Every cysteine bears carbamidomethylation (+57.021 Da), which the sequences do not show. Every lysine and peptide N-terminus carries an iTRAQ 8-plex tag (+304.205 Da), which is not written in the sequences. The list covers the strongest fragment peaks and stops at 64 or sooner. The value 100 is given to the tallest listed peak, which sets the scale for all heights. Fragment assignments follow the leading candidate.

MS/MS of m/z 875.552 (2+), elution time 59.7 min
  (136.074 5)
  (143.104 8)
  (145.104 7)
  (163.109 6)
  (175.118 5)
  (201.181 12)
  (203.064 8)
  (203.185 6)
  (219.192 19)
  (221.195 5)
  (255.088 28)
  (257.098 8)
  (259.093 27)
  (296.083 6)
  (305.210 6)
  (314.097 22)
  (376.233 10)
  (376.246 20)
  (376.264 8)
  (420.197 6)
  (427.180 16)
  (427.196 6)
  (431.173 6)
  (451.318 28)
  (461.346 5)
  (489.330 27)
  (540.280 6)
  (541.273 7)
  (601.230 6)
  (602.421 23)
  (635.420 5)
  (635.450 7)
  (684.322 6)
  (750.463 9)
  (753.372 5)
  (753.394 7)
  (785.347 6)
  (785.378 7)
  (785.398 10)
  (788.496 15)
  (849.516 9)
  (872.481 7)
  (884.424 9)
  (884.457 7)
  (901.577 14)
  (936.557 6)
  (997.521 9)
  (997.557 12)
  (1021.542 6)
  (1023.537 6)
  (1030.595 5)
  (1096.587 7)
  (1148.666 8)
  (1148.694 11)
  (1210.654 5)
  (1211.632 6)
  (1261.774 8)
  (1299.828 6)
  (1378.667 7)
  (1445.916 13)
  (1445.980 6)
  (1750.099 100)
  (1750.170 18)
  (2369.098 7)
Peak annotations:
| m/z | ion |
|---|---|
| 451.32 | y(1) +K |
| 750.46 | y(4) +DAL |
| 1148.69 | y(7) +WLV |
| 1261.77 | y(8) +I |
| 376.25 | b(1) +A |
| 489.33 | b(2) +L |
| 602.42 | b(3) +I |
| 788.50 | b(4) +W |
| 901.58 | b(5) +L |
| 461.35 | a(2) |
| 1750.10 | precursor |
| 305.21 | intact tag |
Possible identities:
- ALIWLVDALK (secure, 99%)
Molecular formula: C70[13C]14H140N18[15N]2O19
Monoisotopic mass: 1749.1014 Da
Bond coverage: 7 of 9
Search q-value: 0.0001
Precursor neutral mass: 1749.089 Da

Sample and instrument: The specimen is from Arachis hypogaea. Experimental condition: run type: fraction series; material: shell; extract: high-pH reversed-phase peptide fraction; itraq channels: mixed treatment conditions. Enzyme: trypsin. Instrument: TripleTOF 5600.